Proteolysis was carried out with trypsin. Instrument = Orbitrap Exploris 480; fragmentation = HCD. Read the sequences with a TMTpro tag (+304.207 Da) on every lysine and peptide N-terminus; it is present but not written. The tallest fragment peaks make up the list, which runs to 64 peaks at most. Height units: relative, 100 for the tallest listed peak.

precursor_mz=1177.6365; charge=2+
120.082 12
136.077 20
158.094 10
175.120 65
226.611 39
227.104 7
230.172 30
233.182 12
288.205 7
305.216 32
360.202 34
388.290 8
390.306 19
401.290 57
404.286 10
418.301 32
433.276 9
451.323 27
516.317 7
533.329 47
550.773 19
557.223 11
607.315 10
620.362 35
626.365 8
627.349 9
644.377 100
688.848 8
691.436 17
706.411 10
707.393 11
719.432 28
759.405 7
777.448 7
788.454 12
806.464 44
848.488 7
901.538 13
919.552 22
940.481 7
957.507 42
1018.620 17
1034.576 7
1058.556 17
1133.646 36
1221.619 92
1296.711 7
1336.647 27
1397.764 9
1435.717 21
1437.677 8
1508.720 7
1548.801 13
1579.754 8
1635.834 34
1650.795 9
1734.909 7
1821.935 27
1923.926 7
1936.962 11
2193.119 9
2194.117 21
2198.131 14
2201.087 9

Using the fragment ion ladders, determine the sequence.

Converting the precursor at m/z 1177.6365 (2+) to neutral mass gives 2353.258 Da.

For the y series, read from the C-terminus and start from water plus a proton (19.018):
y1 175.120: +156.102 = R
y2 288.205: +113.085 = L/I
y3 401.290: +113.085 = L/I
y4 516.317: +115.027 = D
y5 644.377: +128.060 = Q
y6 759.405: +115.028 = D
y8 957.507: +198.102 = a gap that could be P + T
y9 1058.556: +101.049 = T
y10 1221.619: +163.063 = Y
y11 1336.647: +115.028 = D
y12 1435.717: +99.070 = V
y13 1548.801: +113.084 = L/I
y14 1635.834: +87.033 = S
y15 1734.909: +99.075 = V
y16 1821.935: +87.026 = S
y17 1936.962: +115.027 = D
Intact peptide (MH+) less the final y ion: 417.30 = L/I with the terminal +304.21

b series read N-terminus first; origin at a proton (1.007):
b1 418.301: +417.294 = L/I with the terminal +304.21
b2 533.329: +115.028 = D
b3 620.362: +87.033 = S
b4 719.432: +99.070 = V
b5 806.464: +87.032 = S
b6 919.552: +113.088 = L/I
b7 1018.620: +99.068 = V
b8 1133.646: +115.026 = D
b9 1296.711: +163.065 = Y
b10 1397.764: +101.053 = T

The steps fix LDSVSLVDYT<gap 198.102>DQDLLR, where a mass stands for residues that they leave open. Read L as L or I.

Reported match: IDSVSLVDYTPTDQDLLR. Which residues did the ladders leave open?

198.102 = PT (calculated 198.100)
Peptide mass: 2353.234 Da (calculated).

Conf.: high, 99%
Annotation:
644.377,y5
1221.619,y10
175.120,y1
401.290,y3
533.329,b2
806.464,b5
957.507,y8
1133.646,b8
620.362,b3
1635.834,y14
305.216,cleaved tag
418.301,b1
719.432,b4
1336.647,y11
1821.935,y16
919.552,b6
1435.717,y12
136.077,imm(Y)
390.306,a1
1058.556,y9
691.436,a4
1018.620,b7
1548.801,y13
901.538,b6-18
788.454,b5-18
1936.962,y17
557.223,int PTDQD
158.094,y1-17
1397.764,b10
627.349,y5-17
626.365,y5-18
759.405,y6
516.317,y4
1734.909,y15
288.205,y2
940.481,y8-17
1296.711,b9
Probably co-isolated: QTTAAAAATFSEQVGGGSGGAGR [z=2] - y4 360.202, b4 706.411, b5 777.448, b6 848.488, y16 1437.677, y17 1508.720, y18 1579.754, y19 1650.795, y22 1923.926